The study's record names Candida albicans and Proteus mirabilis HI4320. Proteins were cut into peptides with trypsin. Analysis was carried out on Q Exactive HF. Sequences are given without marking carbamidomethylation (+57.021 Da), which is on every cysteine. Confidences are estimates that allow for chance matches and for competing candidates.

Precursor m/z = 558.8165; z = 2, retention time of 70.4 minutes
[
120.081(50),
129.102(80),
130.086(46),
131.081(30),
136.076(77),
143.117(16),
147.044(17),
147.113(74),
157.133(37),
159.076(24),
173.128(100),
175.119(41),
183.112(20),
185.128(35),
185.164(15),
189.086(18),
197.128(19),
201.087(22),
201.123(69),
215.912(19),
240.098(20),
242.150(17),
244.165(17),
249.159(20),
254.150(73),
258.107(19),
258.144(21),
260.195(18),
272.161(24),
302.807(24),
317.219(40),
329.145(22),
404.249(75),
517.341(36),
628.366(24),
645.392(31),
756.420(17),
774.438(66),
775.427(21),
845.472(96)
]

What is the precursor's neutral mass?
A neutral mass of 1115.618 Da follows from (m/z − 1.00728) × 2.

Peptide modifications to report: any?
Negative.

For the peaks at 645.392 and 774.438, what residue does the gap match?
Measured gap 129.046 versus residue mass 129.043: a match to glutamate (E).

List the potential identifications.
ASLAEQLSGLK, 99%

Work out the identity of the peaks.
| m/z | ion |
|---|---|
| 129.102 | y1-H2O |
| 130.086 | y1-NH3 |
| 131.081 | a2 |
| 147.113 | y1 |
| 157.133 | int. LA-CO |
| 159.076 | b2 |
| 173.128 | int. SL-CO |
| 183.112 | int. SL-H2O |
| 185.128 | int. LA |
| 201.087 | int. AE |
| 201.123 | int. SL |
| 240.098 | int. EQ-H2O |
| 242.150 | int. QL |
| 244.165 | a3 |
| 254.150 | b3-H2O |
| 258.107 | int. EQ |
| 258.144 | int. LSG |
| 260.195 | y2 |
| 272.161 | b3 |
| 317.219 | y3 |
| 329.145 | int. AEQ |
| 404.249 | y4 |
| 517.341 | y5 |
| 628.366 | y6-NH3 |
| 645.392 | y6 |
| 756.420 | y7-H2O |
| 774.438 | y7 |
| 845.472 | y8 |

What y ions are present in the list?
y1, y2, y3, y4, y5, y6, y7 and y8.